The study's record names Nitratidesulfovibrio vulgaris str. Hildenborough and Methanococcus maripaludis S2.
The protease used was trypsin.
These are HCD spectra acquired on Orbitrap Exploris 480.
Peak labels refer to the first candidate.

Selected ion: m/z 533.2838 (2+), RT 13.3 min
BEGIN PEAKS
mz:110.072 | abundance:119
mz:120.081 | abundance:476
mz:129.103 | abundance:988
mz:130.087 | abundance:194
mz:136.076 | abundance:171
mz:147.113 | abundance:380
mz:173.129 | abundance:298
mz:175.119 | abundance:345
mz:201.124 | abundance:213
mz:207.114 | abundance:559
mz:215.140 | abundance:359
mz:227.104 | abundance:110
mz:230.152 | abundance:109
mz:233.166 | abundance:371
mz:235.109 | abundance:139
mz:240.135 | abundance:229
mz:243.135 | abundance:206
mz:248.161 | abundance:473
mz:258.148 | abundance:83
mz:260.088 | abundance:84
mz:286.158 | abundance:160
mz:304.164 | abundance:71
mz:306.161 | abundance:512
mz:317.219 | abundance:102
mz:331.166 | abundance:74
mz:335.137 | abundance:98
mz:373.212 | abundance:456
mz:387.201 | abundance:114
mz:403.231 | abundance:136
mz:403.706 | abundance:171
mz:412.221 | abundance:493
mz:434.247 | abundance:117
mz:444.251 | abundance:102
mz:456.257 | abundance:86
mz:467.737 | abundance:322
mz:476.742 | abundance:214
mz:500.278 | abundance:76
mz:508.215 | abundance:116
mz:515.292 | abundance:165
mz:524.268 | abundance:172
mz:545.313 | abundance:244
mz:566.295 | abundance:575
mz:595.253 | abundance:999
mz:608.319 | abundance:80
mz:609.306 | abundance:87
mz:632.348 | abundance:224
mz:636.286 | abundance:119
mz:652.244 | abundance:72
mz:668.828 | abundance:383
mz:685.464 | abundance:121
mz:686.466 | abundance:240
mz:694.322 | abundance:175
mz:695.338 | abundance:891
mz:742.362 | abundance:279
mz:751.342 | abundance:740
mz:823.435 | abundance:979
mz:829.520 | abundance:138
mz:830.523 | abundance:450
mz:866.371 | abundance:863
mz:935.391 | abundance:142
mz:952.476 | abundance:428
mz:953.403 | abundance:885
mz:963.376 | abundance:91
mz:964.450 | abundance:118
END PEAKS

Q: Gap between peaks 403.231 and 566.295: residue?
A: A gap of 163.064 fits tyrosine (Y), residue mass 163.063.

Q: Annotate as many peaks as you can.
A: 175.119 [y(1)], 304.164 [y(2)], 403.231 [y(3)], 566.295 [y(4)], 695.338 [y(5)], 823.435 [y(6)], 412.221 [y(6)++], 952.476 [y(7)], 476.742 [y(7)++], 243.135 [b(2)], 500.278 [b(4)], 403.706 [y(6)-NH3++], 467.737 [y(7)-H2O++], 215.140 [a(2)], 136.076 [Imm-Y]

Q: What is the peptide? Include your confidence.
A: IEKEYVER
Reliability: 0.99
Runners-up: none close